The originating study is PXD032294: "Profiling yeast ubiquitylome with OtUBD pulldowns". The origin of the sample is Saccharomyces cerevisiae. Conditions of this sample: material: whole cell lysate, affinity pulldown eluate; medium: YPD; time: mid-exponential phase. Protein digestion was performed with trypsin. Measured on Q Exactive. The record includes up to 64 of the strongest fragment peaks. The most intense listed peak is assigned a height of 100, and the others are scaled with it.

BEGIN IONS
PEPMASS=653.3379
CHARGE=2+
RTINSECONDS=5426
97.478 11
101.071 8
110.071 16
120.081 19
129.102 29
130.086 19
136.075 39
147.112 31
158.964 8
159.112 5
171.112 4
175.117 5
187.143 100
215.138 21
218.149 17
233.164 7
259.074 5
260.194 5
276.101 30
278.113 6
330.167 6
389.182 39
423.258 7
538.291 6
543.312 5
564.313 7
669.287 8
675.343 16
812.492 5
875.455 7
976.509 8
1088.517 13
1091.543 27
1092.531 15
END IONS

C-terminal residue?
Residue: lysine (K).

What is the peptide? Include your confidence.
TLDTTVHDYLK
Certainty: high, 99%

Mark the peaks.
Imm-H 110.071; y1-18 129.102; y1-17 130.086; Imm-Y 136.075; y1 147.112; a2 187.143; b2 215.138; y2 260.194; b3 330.167; y3 423.258; y4 538.291; y5 675.343; y7 875.455; y8 976.509; y9 1091.543

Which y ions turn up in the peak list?
y1, y2, y3, y4, y5, y7, y8 and y9.